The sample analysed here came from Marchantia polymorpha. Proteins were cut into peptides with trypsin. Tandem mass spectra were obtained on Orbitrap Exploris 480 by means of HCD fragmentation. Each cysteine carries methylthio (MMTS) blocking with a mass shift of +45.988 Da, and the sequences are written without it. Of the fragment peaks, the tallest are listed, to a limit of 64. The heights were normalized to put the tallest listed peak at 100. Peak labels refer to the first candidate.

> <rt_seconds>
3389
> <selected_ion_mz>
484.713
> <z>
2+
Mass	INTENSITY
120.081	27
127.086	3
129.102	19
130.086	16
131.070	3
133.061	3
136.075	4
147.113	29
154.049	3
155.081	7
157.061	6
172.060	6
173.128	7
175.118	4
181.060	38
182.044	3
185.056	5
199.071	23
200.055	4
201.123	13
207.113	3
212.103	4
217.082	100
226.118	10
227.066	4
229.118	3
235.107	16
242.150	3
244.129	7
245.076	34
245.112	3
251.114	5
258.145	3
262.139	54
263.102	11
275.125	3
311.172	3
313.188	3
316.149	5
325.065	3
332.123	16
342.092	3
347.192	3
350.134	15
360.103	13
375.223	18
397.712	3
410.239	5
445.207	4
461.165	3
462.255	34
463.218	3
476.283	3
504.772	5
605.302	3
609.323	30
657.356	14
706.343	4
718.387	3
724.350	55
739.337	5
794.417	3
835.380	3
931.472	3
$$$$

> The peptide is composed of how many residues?
A total of 8 residues.

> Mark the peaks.
y1 147.113
y2 262.139
y3 375.223
y4 462.255
y5 609.323
y6 724.350
b2 245.076
b3 360.103
y1-H2O 129.102
y1-NH3 130.086
y2-H2O 244.129
y2-NH3 245.112
y6-H2O 706.343
y7-H2O 835.380
b2-H2O 227.066
b3-H2O 342.092
a2 217.082
SI-CO internal 173.128
SI internal 201.123
FS-CO internal 207.113
ID internal 229.118
FS internal 235.107
DF internal 263.102
SID internal 316.149
DFS-H2O internal 332.123
DFS internal 350.134
DFSI internal 463.218
immonium F 120.081

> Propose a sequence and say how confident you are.
DEDFSIDK (confident)

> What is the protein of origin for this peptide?
Lipoxygenase (AXG93_2507s1220, A0A176W5K5), residues 355 to 362.